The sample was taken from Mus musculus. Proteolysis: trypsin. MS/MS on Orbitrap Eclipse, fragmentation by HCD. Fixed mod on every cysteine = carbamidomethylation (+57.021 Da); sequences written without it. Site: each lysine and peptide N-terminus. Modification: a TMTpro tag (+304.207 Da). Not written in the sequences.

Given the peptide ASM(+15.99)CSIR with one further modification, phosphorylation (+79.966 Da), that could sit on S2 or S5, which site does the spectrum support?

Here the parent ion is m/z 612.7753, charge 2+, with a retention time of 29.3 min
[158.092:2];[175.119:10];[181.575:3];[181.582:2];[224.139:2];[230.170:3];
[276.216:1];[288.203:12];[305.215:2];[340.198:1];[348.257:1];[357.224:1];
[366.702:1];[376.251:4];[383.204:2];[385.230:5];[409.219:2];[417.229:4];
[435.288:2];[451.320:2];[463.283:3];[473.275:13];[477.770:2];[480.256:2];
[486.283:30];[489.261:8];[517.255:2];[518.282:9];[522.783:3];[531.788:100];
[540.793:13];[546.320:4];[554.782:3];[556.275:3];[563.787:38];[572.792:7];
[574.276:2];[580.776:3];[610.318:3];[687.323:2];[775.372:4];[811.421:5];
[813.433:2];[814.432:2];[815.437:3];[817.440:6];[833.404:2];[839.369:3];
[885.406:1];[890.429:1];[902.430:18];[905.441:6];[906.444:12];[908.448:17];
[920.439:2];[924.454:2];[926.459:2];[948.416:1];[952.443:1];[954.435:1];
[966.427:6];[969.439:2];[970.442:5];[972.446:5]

Modification site S5, peptide ASM(+15.99)CS(+79.97)IR. Fits S5, not S2: b2 at 463.283 and b3 at 610.318.

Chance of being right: 0.99
Peaks accounted for:
158.092,y1-NH3
175.119,y1
288.203,y2
305.215,intact tag
348.257,a1
357.224,y3-H3PO4
376.251,b1
435.288,a2
463.283,b2
517.255,y4-H3PO4
546.320,b3-CH4SO
563.787,precursor-H3PO4++
580.776,precursor-CH4SO++
610.318,b3
839.369,b5-H3PO4